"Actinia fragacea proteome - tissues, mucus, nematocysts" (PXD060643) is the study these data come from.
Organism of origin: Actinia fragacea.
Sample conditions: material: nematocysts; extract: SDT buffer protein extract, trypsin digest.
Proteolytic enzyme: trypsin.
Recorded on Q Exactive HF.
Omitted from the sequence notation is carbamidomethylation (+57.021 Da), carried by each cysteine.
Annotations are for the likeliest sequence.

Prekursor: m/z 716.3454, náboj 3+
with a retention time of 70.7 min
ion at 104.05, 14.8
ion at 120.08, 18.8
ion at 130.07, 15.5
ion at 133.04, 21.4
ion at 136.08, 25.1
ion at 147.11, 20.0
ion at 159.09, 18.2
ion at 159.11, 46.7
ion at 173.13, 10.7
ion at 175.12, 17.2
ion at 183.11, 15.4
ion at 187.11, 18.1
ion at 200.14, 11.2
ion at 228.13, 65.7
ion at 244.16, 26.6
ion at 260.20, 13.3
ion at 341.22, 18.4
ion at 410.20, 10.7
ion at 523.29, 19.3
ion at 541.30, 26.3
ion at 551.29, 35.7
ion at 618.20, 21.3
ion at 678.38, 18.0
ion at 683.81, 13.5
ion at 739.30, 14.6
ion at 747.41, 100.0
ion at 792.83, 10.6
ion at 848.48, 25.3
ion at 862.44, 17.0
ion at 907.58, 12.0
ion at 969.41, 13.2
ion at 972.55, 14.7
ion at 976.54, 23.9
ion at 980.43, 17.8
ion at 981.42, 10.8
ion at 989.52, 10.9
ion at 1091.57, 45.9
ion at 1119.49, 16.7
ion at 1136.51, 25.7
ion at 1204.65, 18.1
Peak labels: y(1) +R 175.12, y(4) +NYV 551.29, y(6) +PV 747.41, y(7) +D 862.44, y(9) +CN 1136.51, b(5) 541.30, y(9)-NH3 1119.49, b(4)-H2O 410.20, b(5)-H2O 523.29, int INL 341.22, int PMCND 618.20, immonium M 104.05, immonium C(cam) 133.04, immonium Y 136.08
Putative IDs:
#1 EAINLIEPMCNDPVNYVR [0.90]
Mods: only the fixed ones
Calculated mass: 2146.0187 Da
Precursor error: -2.0 ppm
Intensity explained: 41%
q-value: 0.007
Source protein: 26S proteasome non-ATPase regulatory subunit 1 (LOC116295565, A0A6P8I2Z3)
Order not shown by the fragments: E1-L5, I6-M9, C10-N11, P13-V14, N15-V17